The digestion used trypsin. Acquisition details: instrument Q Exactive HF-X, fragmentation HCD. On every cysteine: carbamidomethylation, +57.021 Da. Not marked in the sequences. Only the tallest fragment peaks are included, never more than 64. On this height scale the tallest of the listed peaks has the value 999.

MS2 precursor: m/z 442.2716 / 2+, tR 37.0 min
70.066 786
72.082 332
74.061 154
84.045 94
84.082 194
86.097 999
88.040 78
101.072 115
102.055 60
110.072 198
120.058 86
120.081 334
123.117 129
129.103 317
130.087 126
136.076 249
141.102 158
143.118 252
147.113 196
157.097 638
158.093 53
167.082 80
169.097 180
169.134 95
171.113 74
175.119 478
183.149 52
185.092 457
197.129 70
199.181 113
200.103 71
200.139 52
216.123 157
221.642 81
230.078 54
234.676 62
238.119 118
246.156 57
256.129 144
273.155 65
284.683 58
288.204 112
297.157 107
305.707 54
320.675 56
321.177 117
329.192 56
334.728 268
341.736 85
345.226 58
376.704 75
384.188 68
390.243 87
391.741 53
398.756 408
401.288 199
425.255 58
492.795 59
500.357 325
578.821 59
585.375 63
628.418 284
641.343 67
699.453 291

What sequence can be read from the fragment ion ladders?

The precursor, m/z 442.2716 with charge state 2+, has neutral mass 882.529 Da.

Reading the y ions from the C-terminus, with water plus a proton (19.018) as the start:
y1 175.119: +156.101 = R
y2 288.204: +113.085 = L/I
y3 401.288: +113.084 = L/I
y4 500.357: +99.069 = V
y5 628.418: +128.061 = Q
y6 699.453: +71.035 = A
How far from the last y ion to MH+? 184.08 = a gap that could be P + S

The b series is read from the N-terminus and starts from a proton (1.007):
b2 185.092: +184.085 = a gap that could be P + S
b3 256.129: +71.037 = A
b4 384.188: +128.059 = Q

The steps fix [gap 184.085]AQVLLR, where a mass stands for residues that they leave open. Mass does not tell L from I, so L stands for either.

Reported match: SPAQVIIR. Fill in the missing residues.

184.085 Da is SP, whose residues add up to 184.085.
Its calculated mass is 882.529 Da, and the precursor gives 882.529.

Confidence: near certain, 99%
Peak identities: y1 at 175.119, y2 at 288.204, y3 at 401.288, y4 at 500.357, y5 at 628.418, y6 at 699.453, y7++ at 398.756, b2 at 185.092, b3 at 256.129, b4 at 384.188, y1-NH3 at 158.093, y7-NH3++ at 390.243, b2-H2O at 167.082, b3-H2O at 238.119, a2 at 157.097, internal PA-CO at 141.102, internal PA at 169.097, internal AQ at 200.103, internal PAQ at 297.157, imm P at 70.066, imm V at 72.082, imm Q-NH3 at 84.045, imm L/I at 86.097, imm Q at 101.072